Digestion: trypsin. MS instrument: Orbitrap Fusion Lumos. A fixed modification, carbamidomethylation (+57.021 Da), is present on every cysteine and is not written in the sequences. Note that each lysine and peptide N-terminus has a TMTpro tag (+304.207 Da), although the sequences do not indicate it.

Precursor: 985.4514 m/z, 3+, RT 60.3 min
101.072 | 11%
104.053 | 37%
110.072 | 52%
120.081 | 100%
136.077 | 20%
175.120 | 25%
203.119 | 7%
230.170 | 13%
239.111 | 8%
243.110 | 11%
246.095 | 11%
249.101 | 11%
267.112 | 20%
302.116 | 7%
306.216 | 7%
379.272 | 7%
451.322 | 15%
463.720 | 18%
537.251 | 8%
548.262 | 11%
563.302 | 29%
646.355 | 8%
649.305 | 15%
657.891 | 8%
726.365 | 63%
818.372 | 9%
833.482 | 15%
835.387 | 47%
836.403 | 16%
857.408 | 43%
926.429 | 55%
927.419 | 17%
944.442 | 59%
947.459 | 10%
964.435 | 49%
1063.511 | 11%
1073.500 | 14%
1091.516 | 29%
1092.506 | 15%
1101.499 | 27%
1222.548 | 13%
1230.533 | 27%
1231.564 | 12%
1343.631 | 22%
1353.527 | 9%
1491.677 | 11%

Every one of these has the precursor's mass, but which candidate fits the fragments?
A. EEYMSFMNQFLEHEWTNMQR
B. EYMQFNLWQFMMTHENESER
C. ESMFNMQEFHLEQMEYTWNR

Option: A; peptide: EEYMSFMNQFLEHEWTNMQR.

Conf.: almost certain, 99%
Annotation: {"Imm-Q": 101.072, "Imm-M": 104.053, "Imm-H": 110.072, "Imm-F": 120.081, "Imm-Y": 136.077, "y1": 175.120, "int. NQ": 243.110, "int. EH-18": 249.101, "int. EH": 267.112, "y4": 548.262, "b2": 563.302, "y5": 649.305, "b3": 726.365, "y6-17": 818.372, "y6": 835.387, "b4": 857.408, "b5-18": 926.429, "b5": 944.442, "y7": 964.435, "a6": 1063.511, "b6-18": 1073.500, "b6": 1091.516, "y8": 1101.499, "b7": 1222.548, "y9": 1230.533, "y10": 1343.631}